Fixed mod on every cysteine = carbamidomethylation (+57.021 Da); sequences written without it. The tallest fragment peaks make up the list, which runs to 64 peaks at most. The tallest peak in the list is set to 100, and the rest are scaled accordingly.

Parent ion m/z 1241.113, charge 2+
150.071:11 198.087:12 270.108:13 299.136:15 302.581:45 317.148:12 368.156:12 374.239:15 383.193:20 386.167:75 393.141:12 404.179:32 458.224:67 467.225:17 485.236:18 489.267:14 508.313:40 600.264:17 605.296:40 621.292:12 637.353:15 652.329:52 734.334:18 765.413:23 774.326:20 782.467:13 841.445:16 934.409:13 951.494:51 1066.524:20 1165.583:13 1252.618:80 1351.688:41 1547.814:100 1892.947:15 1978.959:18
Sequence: STQSVSTNEPVVSVDWLYDNLK
Assignment confidence: near certain
Lower-ranked matches: none in contention
PTMs: none | Theoretical neutral mass: 2480.2071 Da | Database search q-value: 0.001 | From protein: Sulfurtransferase (KK1_036744, A0A151RH20) | Residues: 13-34 | Species: Cajanus cajan | Order not shown by the fragments: S1-Q3, S6-E9, P10-V11, N20-K22
Peak labels:
150.071 11 ?
198.087 12 ?
270.108 13 ?
299.136 15 b3-H2O
302.581 45 ?
317.148 12 b3
368.156 12 ?
374.239 15 y3
383.193 20 ?
386.167 75 b4-H2O
393.141 12 internal YDN
404.179 32 b4
458.224 67 ?
467.225 17 ?
485.236 18 b5-H2O
489.267 14 y4
508.313 40 ?
600.264 17 ?
605.296 40 ?
621.292 12 ?
637.353 15 ?
652.329 52 y5
734.334 18 ?
765.413 23 y6
774.326 20 ?
782.467 13 ?
841.445 16 ?
934.409 13 b9
951.494 51 y7
1066.524 20 y8
1165.583 13 y9
1252.618 80 y10
1351.688 41 y11
1547.814 100 y13
1892.947 15 ?
1978.959 18 y17

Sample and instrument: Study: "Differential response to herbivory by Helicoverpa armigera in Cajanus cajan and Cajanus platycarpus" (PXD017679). organism=Cajanus cajan. Recorded for this sample: material: leaf. Enzymatic digestion was performed using trypsin. For these measurements the instrument was Q Exactive HF.